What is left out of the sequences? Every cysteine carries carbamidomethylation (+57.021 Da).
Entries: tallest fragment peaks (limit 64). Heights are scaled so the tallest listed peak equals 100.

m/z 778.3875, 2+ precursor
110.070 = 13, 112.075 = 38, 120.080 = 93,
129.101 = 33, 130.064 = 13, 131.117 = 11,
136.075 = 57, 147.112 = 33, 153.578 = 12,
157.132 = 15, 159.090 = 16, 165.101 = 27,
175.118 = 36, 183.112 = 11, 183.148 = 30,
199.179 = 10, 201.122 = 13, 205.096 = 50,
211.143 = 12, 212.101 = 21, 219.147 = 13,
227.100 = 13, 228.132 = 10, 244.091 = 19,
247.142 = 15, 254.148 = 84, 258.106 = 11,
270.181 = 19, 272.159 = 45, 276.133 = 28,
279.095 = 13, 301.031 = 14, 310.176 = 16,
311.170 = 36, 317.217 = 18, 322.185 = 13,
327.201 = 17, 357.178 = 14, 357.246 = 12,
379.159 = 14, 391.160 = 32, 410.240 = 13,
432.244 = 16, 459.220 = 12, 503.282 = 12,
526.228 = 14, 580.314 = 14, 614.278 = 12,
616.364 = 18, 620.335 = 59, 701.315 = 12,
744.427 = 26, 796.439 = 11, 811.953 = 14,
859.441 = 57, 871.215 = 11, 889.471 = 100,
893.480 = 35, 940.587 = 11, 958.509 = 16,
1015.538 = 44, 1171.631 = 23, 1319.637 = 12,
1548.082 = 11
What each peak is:
147.112	y1
310.176	y2
620.335	y5
889.471	y8
205.096	b2
276.133	b3
391.160	b4
129.101	y1-H2O
244.091	int GAD
311.170	int PNV
120.080	imm(F)
136.075	imm(Y)
Putative peptide: FGADYLPATPNVYK
How sure: 0.99
Modifications: none | Elemental formula: C74H106N16O21 | Precursor error: -7.3 ppm | Matched intensity: 36% | Measured neutral mass: 1554.760 Da

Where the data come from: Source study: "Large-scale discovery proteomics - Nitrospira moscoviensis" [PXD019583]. Sample species: Nitrospira moscoviensis. Recorded for this sample: run type: fraction series; strain: M-1; genome: NZ_CP011801.1; material: cells; medium: NOB mineral salts medium with nitrite; setting: membrane bioreactor, steady state; extract: soluble protein fraction, high pH reversed-phase fractionated; fraction: high pH fraction 4. The sample was digested using trypsin. The peptides were measured on Q Exactive.